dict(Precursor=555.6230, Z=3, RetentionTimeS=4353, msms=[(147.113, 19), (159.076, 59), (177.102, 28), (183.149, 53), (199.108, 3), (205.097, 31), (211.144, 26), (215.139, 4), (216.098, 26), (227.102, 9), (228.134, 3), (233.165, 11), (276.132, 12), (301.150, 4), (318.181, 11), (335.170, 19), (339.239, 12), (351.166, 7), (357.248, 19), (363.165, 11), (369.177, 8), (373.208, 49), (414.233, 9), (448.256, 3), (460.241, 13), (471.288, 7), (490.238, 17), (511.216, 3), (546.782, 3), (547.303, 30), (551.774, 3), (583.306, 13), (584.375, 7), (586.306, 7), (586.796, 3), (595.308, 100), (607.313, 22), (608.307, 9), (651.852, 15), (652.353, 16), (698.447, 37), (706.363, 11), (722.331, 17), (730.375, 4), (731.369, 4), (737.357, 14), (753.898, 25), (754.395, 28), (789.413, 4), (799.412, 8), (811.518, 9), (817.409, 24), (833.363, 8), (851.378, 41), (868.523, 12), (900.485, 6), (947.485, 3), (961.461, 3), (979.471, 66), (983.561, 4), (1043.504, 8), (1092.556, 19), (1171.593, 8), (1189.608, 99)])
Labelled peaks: y1 at 147.113; b2 at 159.076; int GF-CO at 177.102; int IP-CO at 183.149; int PE-CO at 199.108; int GF at 205.097; int IP at 211.144; b3 at 216.098; int PE at 227.102; int AGF at 276.132; int GFI at 318.181; a4 at 335.170; int PIK at 339.239; b4 at 363.165; y3 at 373.208; y4 at 460.241; y8++ at 490.238; y9++ at 546.782; int PIKED at 583.306; y10-H2O++ at 586.306; y10-NH3++ at 586.796; y10++ at 595.308; y5 at 607.313; y11++ at 651.852; y11++ M+1 at 652.353; y6 at 722.331; int PIKEDF at 730.375; y13++ at 753.898; y13++ M+1 at 754.395; y14++ at 789.413; y7-H2O at 833.363; y7 at 851.378; y8-H2O at 961.461; y8 at 979.471; y9 at 1092.556; y10-H2O at 1171.593; y10 at 1189.608
Suggested sequence: SAGFIPIKEDFSPEK (prob. 99%)
Modified residues: none
Chemical formula: C77H117N17O24
Precursor mass error: +0.9 ppm
Matched intensity: 77%
Backbone bonds with an ion: 13 of 14
From protein: Microtubule-associated protein 1B (Map1b, P15205)
Protein positions: 1454-1468
Stretches of unproven order: P13-E14

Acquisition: The analysed material came from Rattus norvegicus. Sample conditions: material: beta cell line (insulinoma cells); extract: anti-FLAG co-immunoprecipitate, on-bead tryptic digest. Protein cleavage by trypsin. Data were collected with HCD fragmentation on Q Exactive.